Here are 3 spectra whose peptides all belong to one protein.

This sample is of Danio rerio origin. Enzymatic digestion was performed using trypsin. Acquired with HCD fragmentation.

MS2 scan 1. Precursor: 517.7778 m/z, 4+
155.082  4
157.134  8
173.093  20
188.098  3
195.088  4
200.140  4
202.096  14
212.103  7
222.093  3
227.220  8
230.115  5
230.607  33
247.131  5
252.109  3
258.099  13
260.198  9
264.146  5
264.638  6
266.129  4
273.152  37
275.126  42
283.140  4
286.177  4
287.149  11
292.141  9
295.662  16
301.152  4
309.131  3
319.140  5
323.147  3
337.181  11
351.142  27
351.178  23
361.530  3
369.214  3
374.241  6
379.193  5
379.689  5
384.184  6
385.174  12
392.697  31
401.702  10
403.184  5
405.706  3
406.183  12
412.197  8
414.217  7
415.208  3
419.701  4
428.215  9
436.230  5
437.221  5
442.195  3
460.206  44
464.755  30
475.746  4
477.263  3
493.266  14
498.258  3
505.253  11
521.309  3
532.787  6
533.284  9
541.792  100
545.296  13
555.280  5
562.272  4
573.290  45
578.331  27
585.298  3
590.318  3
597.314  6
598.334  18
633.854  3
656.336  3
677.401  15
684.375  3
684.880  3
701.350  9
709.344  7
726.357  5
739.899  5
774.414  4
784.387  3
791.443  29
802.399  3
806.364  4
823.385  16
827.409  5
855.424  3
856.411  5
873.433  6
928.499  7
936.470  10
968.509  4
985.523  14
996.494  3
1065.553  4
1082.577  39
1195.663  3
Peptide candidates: {"HHQGLQTALPGHNVGFNIK": "very strong, 99%"}
Annotation: 155.08 -> internal PG | 173.09 -> internal TA | 195.09 -> internal GH | 202.10 -> b3²⁺ | 212.10 -> internal QT-H2O | 222.09 -> b4-NH3²⁺ | 230.12 -> internal QT | 230.61 -> b4²⁺ | 247.13 -> a2 | 252.11 -> internal HN | 260.20 -> y2 | 275.13 -> b2 | 283.14 -> internal QTA-H2O | 286.18 -> internal TAL | 287.15 -> b5²⁺ | 292.14 -> internal PGH | 301.15 -> internal QTA | 309.13 -> internal GHN | 319.14 -> internal GFN | 323.15 -> internal HQG | 351.18 -> b6²⁺ | 361.53 -> y10³⁺ | 374.24 -> y3 | 385.17 -> b3-H2O | 392.70 -> b7-H2O²⁺ | 401.70 -> b7²⁺ | 403.18 -> b3 | 406.18 -> internal PGHN | 428.22 -> b8-H2O²⁺ | 436.23 -> internal HQGL | 437.22 -> b8²⁺ | 442.20 -> b4-H2O | 460.21 -> b4 | 464.76 -> y8²⁺ | 493.27 -> y9²⁺ | 505.25 -> internal PGHNV | 521.31 -> y4 | 533.28 -> b10-H2O²⁺ | 541.79 -> y10²⁺ | 545.30 -> a5 | 555.28 -> b5-H2O | 562.27 -> internal PGHNVG | 573.29 -> b5 | 578.33 -> y5 | 598.33 -> y11²⁺ | 633.85 -> y12²⁺ | 677.40 -> y6 | 684.38 -> y13²⁺ | 684.88 -> y13²⁺ isotope | 701.35 -> b6 | 739.90 -> y14-NH3²⁺ | 774.41 -> y7-NH3 | 784.39 -> b7-H2O | 791.44 -> y7 | 802.40 -> b7 | 855.42 -> b8-H2O | 856.41 -> b8-NH3 | 873.43 -> b8 | 928.50 -> y8 | 968.51 -> b9-H2O | 985.52 -> y9 | 1065.55 -> b10-H2O | 1082.58 -> y10 | 1195.66 -> y11

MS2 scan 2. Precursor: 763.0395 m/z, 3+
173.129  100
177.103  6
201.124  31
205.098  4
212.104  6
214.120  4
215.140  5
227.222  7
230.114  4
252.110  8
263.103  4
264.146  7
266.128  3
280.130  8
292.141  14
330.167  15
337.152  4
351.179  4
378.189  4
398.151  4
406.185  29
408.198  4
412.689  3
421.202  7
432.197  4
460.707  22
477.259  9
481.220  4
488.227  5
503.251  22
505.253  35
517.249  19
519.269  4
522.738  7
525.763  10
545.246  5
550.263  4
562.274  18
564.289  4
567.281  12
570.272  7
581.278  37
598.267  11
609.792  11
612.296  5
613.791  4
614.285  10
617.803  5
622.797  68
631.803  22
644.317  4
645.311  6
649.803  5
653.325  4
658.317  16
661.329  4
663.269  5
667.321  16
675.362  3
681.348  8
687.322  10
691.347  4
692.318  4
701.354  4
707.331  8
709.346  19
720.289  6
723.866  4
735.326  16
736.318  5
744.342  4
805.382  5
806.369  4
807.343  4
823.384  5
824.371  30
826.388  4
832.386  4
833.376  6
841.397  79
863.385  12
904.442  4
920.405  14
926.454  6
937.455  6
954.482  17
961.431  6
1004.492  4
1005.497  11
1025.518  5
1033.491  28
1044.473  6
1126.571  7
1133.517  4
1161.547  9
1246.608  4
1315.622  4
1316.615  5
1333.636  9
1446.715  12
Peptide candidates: {"SIEMHHQGLQTALPGHNVGFN": "very strong, 99%"}
Annotation: 173.13 -> a2 | 177.10 -> internal GF-CO | 201.12 -> b2 | 205.10 -> internal GF | 212.10 -> internal QT-H2O | 214.12 -> internal NV | 230.11 -> internal QT | 252.11 -> internal HN | 263.10 -> y2-NH3 | 266.13 -> internal HQ | 280.13 -> y2 | 292.14 -> internal PGH | 330.17 -> b3 | 337.15 -> y3 | 351.18 -> internal HNV | 398.15 -> internal EMH | 406.19 -> internal PGHN | 408.20 -> internal GHNV | 412.69 -> y8-NH3²⁺ | 421.20 -> y8²⁺ | 432.20 -> b7²⁺ | 460.71 -> b8²⁺ | 505.25 -> internal PGHNV | 517.25 -> b9²⁺ | 550.26 -> y5 | 562.27 -> internal PGHNVG | 570.27 -> a5 | 581.28 -> b10²⁺ | 598.27 -> b5 | 622.80 -> b11-H2O²⁺ | 631.80 -> b11²⁺ | 653.33 -> y18³⁺ | 658.32 -> b12-H2O²⁺ | 667.32 -> b12²⁺ | 687.32 -> y6 | 707.33 -> a6 | 723.87 -> b13²⁺ | 735.33 -> b6 | 744.34 -> y7 | 824.37 -> y8-NH3 | 841.40 -> y8 | 863.39 -> b7 | 920.41 -> b8 | 926.45 -> b17²⁺ | 937.46 -> y9-NH3 | 954.48 -> y9 | 1004.49 -> b19²⁺ | 1005.50 -> a9 | 1025.52 -> y10 | 1033.49 -> b9 | 1126.57 -> y11 | 1161.55 -> b10 | 1315.62 -> b12-H2O | 1316.62 -> b12-NH3 | 1333.64 -> b12 | 1446.72 -> b13

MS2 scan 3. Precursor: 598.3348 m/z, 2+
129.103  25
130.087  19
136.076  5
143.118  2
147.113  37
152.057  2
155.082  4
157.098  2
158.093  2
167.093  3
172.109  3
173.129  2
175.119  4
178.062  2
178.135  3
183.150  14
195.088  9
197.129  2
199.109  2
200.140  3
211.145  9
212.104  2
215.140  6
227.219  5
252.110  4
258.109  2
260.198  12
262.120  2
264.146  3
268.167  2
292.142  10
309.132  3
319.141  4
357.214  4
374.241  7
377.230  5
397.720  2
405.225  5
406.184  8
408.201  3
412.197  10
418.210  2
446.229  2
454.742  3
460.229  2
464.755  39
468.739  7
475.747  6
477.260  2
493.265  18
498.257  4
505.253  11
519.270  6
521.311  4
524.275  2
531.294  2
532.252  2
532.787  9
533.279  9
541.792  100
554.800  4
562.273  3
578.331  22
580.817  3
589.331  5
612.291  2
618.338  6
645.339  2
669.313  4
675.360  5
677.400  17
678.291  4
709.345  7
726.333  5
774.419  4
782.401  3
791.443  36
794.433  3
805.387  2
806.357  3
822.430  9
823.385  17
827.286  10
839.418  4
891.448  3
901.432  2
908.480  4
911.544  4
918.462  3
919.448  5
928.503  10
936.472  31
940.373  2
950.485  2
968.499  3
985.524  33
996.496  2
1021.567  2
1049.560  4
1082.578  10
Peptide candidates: {"LPGHNVGFNIK": "very strong, 99%"}
Annotation: 129.10 -> y1-H2O | 130.09 -> y1-NH3 | 147.11 -> y1 | 155.08 -> internal PG | 157.10 -> internal VG | 167.09 -> internal GH-CO | 183.15 -> a2 | 195.09 -> internal GH | 211.15 -> b2 | 252.11 -> internal HN | 260.20 -> y2 | 262.12 -> internal FN | 268.17 -> b3 | 292.14 -> internal PGH | 309.13 -> internal GHN | 319.14 -> internal GFN | 357.21 -> y3-NH3 | 374.24 -> y3 | 377.23 -> a4 | 405.23 -> b4 | 406.18 -> internal PGHN | 408.20 -> internal GHNV | 418.21 -> internal NVGF | 460.23 -> b9-NH3²⁺ | 464.76 -> y8²⁺ | 468.74 -> b9²⁺ | 493.27 -> y9²⁺ | 505.25 -> internal PGHNV | 519.27 -> b5 | 521.31 -> y4 | 533.28 -> y10-NH3²⁺ | 541.79 -> y10²⁺ | 562.27 -> internal PGHNVG | 578.33 -> y5 | 589.33 -> precursor-H2O²⁺ | 618.34 -> b6 | 675.36 -> b7 | 677.40 -> y6 | 774.42 -> y7-NH3 | 791.44 -> y7 | 794.43 -> a8 | 822.43 -> b8 | 908.48 -> a9 | 918.46 -> b9-H2O | 919.45 -> b9-NH3 | 928.50 -> y8 | 936.47 -> b9 | 968.50 -> y9-NH3 | 985.52 -> y9 | 1021.57 -> a10 | 1049.56 -> b10 | 1082.58 -> y10

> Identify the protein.
Elongation factor 1-alpha (eef1a1l3, Q7ZWA1).

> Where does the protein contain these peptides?
SIEMHHQGLQTALPGHNVGFN (316-336), HHQGLQTALPGHNVGFNIK (320-338), LPGHNVGFNIK (328-338).

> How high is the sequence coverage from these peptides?
5% of the protein: 23 of 483 residues.